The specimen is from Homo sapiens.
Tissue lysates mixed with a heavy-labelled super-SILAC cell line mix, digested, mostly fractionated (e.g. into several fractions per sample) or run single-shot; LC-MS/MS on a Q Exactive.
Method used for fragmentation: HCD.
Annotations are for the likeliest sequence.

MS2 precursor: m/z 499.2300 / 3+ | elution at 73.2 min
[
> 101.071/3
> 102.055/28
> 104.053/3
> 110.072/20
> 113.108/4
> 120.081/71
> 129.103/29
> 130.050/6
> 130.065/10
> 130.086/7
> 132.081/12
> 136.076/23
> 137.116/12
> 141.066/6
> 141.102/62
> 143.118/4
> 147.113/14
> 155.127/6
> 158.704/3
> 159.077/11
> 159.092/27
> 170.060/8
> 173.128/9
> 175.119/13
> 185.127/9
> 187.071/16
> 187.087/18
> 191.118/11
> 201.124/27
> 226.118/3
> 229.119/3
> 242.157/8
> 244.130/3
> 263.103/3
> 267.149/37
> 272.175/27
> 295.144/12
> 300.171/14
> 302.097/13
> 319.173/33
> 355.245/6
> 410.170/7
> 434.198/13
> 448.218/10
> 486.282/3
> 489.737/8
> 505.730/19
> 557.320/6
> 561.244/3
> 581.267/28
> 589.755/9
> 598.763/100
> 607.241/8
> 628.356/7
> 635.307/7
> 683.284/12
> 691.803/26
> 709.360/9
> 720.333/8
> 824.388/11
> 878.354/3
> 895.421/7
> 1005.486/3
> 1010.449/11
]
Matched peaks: {"y1": 175.119, "y3": 319.173, "y4": 434.198, "y5": 581.267, "y6": 709.360, "y7": 824.388, "y8": 895.421, "y8++": 448.218, "y9": 1010.449, "y9++": 505.730, "y11++": 598.763, "y12++": 691.803, "b2": 300.171, "y10-H2O++": 561.244, "y11-H2O++": 589.755, "y12-NH3++": 683.284, "a2": 272.175, "internal-GE-CO": 159.077, "internal-GE": 187.071, "internal-DK": 244.130, "internal-FD": 263.103, "internal-GED": 302.097, "Imm-E": 102.055, "Imm-F": 120.081, "Imm-W": 159.092}
Putative peptide: LWGEDADKFDGSR (confidence 90%)
Modifications: none
Calculated monoisotopic mass: 1494.6739 Da
Intensity explained: 54%
Backbone bonds with an ion: 10 of 12
Protein's organism: Homo sapiens
Observed mass: 1494.668 Da
Order taken from the database: G3-E4, G11-S12